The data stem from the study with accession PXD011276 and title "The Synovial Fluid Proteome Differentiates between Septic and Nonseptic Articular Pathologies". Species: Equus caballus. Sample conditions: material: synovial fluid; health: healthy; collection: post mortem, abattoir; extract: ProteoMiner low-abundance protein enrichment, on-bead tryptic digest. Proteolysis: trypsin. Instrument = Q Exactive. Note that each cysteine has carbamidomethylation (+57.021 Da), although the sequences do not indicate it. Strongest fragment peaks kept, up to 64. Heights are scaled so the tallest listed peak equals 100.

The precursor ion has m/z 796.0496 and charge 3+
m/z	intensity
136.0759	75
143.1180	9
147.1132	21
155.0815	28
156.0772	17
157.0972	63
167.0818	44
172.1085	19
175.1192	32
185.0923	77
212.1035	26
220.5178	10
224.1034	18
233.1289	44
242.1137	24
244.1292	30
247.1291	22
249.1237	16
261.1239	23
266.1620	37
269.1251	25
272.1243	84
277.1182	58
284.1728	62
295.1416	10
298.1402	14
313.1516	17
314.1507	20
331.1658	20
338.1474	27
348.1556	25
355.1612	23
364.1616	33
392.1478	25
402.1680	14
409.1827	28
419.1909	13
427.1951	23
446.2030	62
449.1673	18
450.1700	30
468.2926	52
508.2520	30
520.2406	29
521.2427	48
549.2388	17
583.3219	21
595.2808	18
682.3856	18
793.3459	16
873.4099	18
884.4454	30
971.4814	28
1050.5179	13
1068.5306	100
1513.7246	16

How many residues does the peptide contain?
24 residues in total.

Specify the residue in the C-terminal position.
Lysine, i.e. K.

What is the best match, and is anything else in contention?
GGPGSAVSPYPSFNPSSDVDALHK - confident, 99%

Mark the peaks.
y10 1068.5306, internal-PSS 272.1243, Imm-Y 136.0759, internal-PSFN 446.2030, y2 284.1728, y4 468.2926, y2-H2O 266.1620, y8 884.4454, b7-H2O 508.2520, y9 971.4814, b6-H2O 409.1827, b5-H2O 338.1474, b3 212.1035, internal-SPY 348.1556, b4 269.1251, internal-PGS 242.1137, b6 427.1951, y1 147.1132, y5 583.3219, y6 682.3856, internal-PGS-H2O 224.1034, b10 873.4099, b8-H2O 595.2808, internal-PGSA 313.1516, y14 1513.7246, y10-H2O 1050.5179

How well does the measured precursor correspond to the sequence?
Error in ppm: +1.4 (calculated m/z 796.0485).